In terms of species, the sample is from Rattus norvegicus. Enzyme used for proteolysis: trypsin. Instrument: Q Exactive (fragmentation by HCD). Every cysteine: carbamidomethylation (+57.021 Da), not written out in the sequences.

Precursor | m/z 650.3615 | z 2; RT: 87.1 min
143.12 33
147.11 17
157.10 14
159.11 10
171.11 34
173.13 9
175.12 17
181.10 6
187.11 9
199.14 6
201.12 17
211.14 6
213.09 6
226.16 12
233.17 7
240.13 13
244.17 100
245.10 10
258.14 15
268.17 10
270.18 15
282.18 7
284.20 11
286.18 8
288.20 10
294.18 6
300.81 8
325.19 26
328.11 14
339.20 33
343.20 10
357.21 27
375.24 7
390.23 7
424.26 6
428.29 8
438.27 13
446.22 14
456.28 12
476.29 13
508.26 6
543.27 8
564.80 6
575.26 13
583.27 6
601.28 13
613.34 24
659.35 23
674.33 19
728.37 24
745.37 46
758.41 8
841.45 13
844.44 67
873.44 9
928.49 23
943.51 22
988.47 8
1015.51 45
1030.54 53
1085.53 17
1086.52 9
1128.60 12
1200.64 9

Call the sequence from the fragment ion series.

The uncharged mass of the precursor at m/z 650.3615 (2+) is 1298.708 Da.

Start at 19.018 (water plus a proton) and follow the y series from the C-terminus:
y1 147.11: +128.09 = K
y2 244.17: +97.06 = P
y4 446.22: +202.05 = perhaps D + S (order unknown)
y5 575.26: +129.04 = E
y6 674.33: +99.07 = V
y7 745.37: +71.04 = A
y8 844.44: +99.07 = V
y9 943.51: +99.07 = V
y10 1030.54: +87.03 = S
y12 1200.64: +170.10 = perhaps A + V, or G + L/I (order unknown)
Gap between the last y ion and the whole peptide (MH+): 99.08 = V

The b-ion series, read from the N-terminus, with a start of 1.007 (one proton):
b? 157.10: +156.09 = perhaps R, or G + V (order unknown)
b? 270.18: +113.08 = L/I
b? 357.21: +87.03 = S
b? 456.28: +99.07 = V

The complement of y 1200.64 lies 57.02 from b 157.10: G

Result: VGLSVVAVE[gap 202.05]PK, incomplete where a mass is shown. L stands for leucine or isoleucine, which have the same mass.

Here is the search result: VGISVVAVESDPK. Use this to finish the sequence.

202.05: SD, 202.059 by calculation
Peptide mass: 1298.708 Da (calculated).

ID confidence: 0.99
Annotated peaks:
int. GI-CO: 143.12
y(1): 147.11
b(2): 157.10
int. SV-CO: 159.11
int. GI: 171.11
int. IS-CO: 173.13
int. SV: 187.11
int. VV: 199.14
int. IS: 201.12
int. DP: 213.09
y(2)-H2O: 226.16
int. GIS-H2O: 240.13
y(2): 244.17
int. GIS: 258.14
int. SVV-H2O: 268.17
b(3): 270.18
int. SVV: 286.18
b(4)-H2O: 339.20
b(4): 357.21
a(5): 428.29
b(5)-H2O: 438.27
y(4): 446.22
b(5): 456.28
y(5): 575.26
y(6): 674.33
y(7): 745.37
y(8): 844.44
y(9): 943.51
y(10): 1030.54
y(12): 1200.64
Another precursor seems to contribute: VNPDDVGGEALGR, 2+, precursor 649.82. Ions: y(1) 175.12, y(7) 659.35, y(8) 758.41, y(9) 873.44, y(10) 988.47